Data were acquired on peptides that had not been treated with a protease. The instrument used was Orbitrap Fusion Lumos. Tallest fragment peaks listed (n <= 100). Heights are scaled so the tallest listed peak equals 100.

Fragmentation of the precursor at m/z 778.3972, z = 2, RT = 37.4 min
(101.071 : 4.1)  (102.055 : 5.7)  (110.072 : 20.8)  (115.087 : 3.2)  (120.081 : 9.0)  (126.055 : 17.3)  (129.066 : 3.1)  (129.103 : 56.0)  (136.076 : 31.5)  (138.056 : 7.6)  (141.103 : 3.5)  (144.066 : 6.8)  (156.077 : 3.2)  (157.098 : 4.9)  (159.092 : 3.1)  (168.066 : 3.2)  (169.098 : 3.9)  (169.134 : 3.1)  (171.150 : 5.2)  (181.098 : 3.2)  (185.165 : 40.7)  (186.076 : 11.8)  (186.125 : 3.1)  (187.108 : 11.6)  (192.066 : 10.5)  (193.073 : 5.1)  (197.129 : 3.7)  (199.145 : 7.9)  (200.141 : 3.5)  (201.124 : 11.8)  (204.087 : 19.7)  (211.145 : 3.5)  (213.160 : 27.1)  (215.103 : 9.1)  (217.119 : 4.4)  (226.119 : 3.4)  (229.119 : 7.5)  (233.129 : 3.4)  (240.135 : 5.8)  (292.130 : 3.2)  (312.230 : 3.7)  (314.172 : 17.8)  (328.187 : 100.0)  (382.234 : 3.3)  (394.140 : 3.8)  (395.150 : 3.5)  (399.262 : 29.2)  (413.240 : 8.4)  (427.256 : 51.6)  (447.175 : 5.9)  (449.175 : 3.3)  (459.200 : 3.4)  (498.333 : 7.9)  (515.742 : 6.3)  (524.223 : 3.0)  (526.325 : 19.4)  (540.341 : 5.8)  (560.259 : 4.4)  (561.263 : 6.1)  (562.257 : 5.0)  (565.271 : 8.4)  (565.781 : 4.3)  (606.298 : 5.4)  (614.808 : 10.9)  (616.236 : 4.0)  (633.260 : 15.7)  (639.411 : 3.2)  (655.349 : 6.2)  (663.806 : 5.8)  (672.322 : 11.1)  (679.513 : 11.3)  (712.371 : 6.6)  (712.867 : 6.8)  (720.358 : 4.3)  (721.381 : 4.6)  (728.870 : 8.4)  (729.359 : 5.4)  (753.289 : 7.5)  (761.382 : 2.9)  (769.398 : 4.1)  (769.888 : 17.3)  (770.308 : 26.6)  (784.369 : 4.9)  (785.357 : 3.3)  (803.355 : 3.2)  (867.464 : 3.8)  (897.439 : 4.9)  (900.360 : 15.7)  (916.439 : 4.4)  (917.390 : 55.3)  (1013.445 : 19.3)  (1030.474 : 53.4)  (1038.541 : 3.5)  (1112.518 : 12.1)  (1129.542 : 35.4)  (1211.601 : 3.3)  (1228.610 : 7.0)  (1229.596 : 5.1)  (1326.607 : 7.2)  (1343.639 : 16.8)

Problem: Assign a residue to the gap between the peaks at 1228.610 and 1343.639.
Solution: The gap comes to 115.029. The residue that fits is aspartate (D), residue mass 115.027.

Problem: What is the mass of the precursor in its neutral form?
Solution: Using (m/z − 1.00728) × 2, the mass is 1554.780 Da.

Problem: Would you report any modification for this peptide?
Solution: None.

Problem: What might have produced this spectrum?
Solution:
  VLDVVIFHRDDNN (0.99)

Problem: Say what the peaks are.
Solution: 110.072: imm. H | 120.081: imm. F | 171.150: int(VV-CO) | 185.165: a2 | 187.108: int(DV-CO) | 199.145: int(VV) | 201.124: int(LD-CO) | 213.160: b2 | 215.103: int(DV) | 229.119: int(LD) | 312.230: int(VVI) | 314.172: int(DVV) | 328.187: b3 | 399.262: a4 | 427.256: b4 | 459.200: y7++ | 498.333: a5 | 515.742: y8++ | 524.223: int(HRDD) | 526.325: b5 | 565.271: y9++ | 606.298: y10-NH3++ | 614.808: y10++ | 616.236: y5-NH3 | 633.260: y5 | 639.411: b6 | 655.349: b11++ | 663.806: y11-NH3++ | 672.322: y11++ | 712.371: b12++ | 712.867: b12++ M+1 | 720.358: y12-NH3++ | 728.870: y12++ | 753.289: y6-NH3 | 769.398: p-H2O++ | 769.888: p-NH3++ | 900.360: y7-NH3 | 917.390: y7 | 1013.445: y8-NH3 | 1030.474: y8 | 1112.518: y9-NH3 | 1129.542: y9 | 1228.610: y10 | 1326.607: y11-NH3 | 1343.639: y11

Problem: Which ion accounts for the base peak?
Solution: m/z 328.187 represents b3, namely the first 3 residues (VLD), charge 1+.

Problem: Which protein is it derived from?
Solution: Allergen Cr-PI (LOC103514781, A0A1S4EI64), residues 1002 to 1014.

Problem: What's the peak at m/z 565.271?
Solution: m/z 565.271 is y9++: the last 9 residues (VIFHRDDNN), charge 2+.